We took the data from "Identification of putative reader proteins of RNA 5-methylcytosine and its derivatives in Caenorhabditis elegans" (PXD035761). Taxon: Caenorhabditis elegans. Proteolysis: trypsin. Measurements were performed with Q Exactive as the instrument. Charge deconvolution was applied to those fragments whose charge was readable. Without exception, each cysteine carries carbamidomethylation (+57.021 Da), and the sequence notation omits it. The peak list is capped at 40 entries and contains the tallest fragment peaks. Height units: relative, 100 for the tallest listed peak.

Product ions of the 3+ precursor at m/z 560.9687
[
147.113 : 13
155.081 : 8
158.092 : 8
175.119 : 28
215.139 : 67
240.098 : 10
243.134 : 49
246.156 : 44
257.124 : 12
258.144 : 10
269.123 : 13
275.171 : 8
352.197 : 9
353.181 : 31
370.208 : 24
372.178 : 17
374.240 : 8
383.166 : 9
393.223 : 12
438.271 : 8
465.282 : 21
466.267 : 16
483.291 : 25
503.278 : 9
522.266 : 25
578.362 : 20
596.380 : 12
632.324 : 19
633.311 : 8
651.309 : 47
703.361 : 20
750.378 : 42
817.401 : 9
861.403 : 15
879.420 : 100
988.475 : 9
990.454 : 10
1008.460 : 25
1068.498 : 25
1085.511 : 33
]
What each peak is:
| m/z | ion |
|---|---|
| 147.113 | y1 +K |
| 275.171 | y2 +Q |
| 374.240 | y3 +V |
| 503.278 | y4 +E |
| 632.324 | y5 +E |
| 703.361 | y6 +A |
| 817.401 | y7 +N |
| 988.475 | y9 +GN |
| 1085.511 | y10 +P |
| 257.124 | b2 +QQ |
| 370.208 | b3 +L |
| 483.291 | b4 +I |
| 596.380 | b5 +I |
| 258.144 | y2-NH3 |
| 1068.498 | y10-NH3 |
| 240.098 | b2-NH3 |
| 352.197 | b3-H2O |
| 353.181 | b3-NH3 |
| 465.282 | b4-H2O |
| 466.267 | b4-NH3 |
| 578.362 | b5-H2O |
| 269.123 | internal PGN |
| 383.166 | internal PGNN |
Candidates, best first: {"QQLIIPGNNAEEVQK": "99%"}
Calculated mass: 1679.8842 Da | Precursor mass error: +0.0 ppm | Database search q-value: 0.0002 | Source protein: Acetyl-CoA carboxylase (pod-2, H2L0M0) | Protein positions: 1300-1314 | Organism: Caenorhabditis elegans | Measured neutral mass: 1679.884 Da